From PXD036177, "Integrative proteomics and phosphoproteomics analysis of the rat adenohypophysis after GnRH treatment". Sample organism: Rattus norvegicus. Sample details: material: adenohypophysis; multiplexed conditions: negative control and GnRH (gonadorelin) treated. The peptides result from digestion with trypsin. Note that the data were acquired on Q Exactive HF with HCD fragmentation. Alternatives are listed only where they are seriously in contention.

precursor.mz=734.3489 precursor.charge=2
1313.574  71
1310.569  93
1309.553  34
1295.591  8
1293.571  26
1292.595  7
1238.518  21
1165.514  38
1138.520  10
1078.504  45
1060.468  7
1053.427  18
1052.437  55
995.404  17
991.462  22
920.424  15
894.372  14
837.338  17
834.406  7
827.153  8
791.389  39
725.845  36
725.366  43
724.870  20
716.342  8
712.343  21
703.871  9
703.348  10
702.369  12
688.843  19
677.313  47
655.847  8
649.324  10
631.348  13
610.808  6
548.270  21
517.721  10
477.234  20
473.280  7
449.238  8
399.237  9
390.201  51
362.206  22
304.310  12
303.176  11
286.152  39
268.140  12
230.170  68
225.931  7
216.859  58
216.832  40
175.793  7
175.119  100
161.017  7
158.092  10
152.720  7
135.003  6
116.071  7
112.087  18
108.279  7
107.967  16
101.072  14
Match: (tmt)-C(cam)SAEC(cam)GTGIQR
P(correct): 99%
Precursor error: +1.6 ppm
Share of listed intensity explained: 55%
Cleavages seen: 10 of 10
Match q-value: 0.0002
Protein's organism: Rattus norvegicus
Observed mass: 1466.683 Da
Stretches of unproven order: none
Peaks accounted for: immonium Q = 101.072 | immonium R-NH3 = 112.087 | y1-NH3 = 158.092 | y1 = 175.119 | intact tag = 230.170 | y2-NH3 = 286.152 | y2 = 303.176 | a1 = 362.206 | b1 = 390.201 | y3-NH3 = 399.237 | a2 = 449.238 | y4 = 473.280 | b2 = 477.234 | b3 = 548.270 | y6 = 631.348 | b4 = 677.313 | precursor-NH3++ = 725.845 | y7 = 791.389 | b5 = 837.338 | b6 = 894.372 | y8 = 920.424 | y9 = 991.462 | b7 = 995.404 | b8 = 1052.437 | y10-H2O = 1060.468 | y10 = 1078.504 | b9 = 1165.514 | b10 = 1293.571